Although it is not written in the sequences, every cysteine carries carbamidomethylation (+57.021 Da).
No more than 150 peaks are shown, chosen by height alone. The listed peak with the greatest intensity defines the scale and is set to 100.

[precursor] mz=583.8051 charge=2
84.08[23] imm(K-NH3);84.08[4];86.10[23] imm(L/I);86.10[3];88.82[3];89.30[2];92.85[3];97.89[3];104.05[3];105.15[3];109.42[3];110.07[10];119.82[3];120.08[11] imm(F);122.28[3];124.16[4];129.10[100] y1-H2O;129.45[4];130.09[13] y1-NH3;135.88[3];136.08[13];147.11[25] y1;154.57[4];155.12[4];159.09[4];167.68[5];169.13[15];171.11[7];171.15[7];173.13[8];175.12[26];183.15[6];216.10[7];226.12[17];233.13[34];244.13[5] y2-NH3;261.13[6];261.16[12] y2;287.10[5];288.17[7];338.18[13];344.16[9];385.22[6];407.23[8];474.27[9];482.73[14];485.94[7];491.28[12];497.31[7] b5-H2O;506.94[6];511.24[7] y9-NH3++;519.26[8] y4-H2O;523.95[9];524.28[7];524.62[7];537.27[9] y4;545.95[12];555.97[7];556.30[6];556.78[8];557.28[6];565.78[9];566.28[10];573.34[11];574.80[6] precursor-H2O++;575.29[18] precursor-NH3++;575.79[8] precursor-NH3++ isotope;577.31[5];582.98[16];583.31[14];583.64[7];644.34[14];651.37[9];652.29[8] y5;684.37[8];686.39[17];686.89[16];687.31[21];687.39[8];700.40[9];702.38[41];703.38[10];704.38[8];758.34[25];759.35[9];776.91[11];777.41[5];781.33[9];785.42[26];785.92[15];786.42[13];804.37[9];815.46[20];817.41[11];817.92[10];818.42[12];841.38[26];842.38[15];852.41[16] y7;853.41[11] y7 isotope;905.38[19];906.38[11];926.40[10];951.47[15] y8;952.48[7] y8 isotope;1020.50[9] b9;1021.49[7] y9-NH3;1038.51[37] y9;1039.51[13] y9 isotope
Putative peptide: KSVSLDEFNK - confident
Precursor mass error: -1.9 ppm; Backbone bonds with an ion: 7 of 9; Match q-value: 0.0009

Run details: This one is from Prevotella intermedia ATCC 25611 = DSM 20706. Experimental condition: strain: ATCC 25611. enzyme=trypsin. Instrument = Orbitrap Fusion Lumos.